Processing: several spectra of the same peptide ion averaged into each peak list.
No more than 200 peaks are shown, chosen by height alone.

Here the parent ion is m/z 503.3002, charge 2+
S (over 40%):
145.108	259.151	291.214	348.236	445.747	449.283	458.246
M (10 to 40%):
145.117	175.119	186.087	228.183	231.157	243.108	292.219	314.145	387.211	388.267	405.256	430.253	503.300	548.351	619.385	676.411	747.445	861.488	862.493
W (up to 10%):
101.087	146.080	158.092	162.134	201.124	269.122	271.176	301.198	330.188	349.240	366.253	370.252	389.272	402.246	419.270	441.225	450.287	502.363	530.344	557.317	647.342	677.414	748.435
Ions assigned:
291.214	y1 +K[iTRAQ4plex]
348.236	y2 +G
449.283	y3 +T
548.351	y4 +V
619.385	y5 +A
676.411	y6 +G
747.445	y7 +A
259.151	b1 +[iTRAQ4plex]-N
330.188	b2 +A
387.211	b3 +G
458.246	b4 +A
557.317	b5 +V
530.344	y4-H2O
441.225	b4-NH3
231.157	a1
430.253	a4
503.300	parent(2+)
201.124	VT internal
145.108	whole tag
292.219	y1 M+1
349.240	y2 M+1
450.287	y3 M+1
677.414	y6 M+1
Sequences that fit:
1. [iTRAQ4plex]-NAGAVTGK[iTRAQ4plex]	99%
PTMs: an iTRAQ 4-plex tag on the N-terminus and an iTRAQ 4-plex tag on K8
Calculated mass: 1004.5858 Da
Intensity explained: 66%
Taxon: Arabidopsis thaliana

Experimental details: Sample organism: Arabidopsis thaliana. Fragmentation used: HCD.